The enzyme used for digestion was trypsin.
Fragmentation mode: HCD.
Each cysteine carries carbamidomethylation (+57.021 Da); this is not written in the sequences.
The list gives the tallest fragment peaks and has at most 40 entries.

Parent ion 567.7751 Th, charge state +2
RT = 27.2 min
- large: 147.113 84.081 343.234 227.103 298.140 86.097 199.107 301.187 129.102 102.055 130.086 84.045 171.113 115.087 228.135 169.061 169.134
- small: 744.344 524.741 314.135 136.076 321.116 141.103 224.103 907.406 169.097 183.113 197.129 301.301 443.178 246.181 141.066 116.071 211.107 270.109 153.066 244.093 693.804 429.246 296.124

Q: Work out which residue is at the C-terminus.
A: It is lysine (K).

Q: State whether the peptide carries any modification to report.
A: No, nothing to report.

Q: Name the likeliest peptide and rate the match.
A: LNYGEEGAPGK
Reliability: 0.99

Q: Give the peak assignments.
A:
y1	147.113
y3	301.187
y5	429.246
y9	907.406
b2	228.135
y1-H2O	129.102
y1-NH3	130.086
b2-NH3	211.107
E-H2O immonium	84.045
K-NH3 immonium	84.081
L/I immonium	86.097
E immonium	102.055
Y immonium	136.076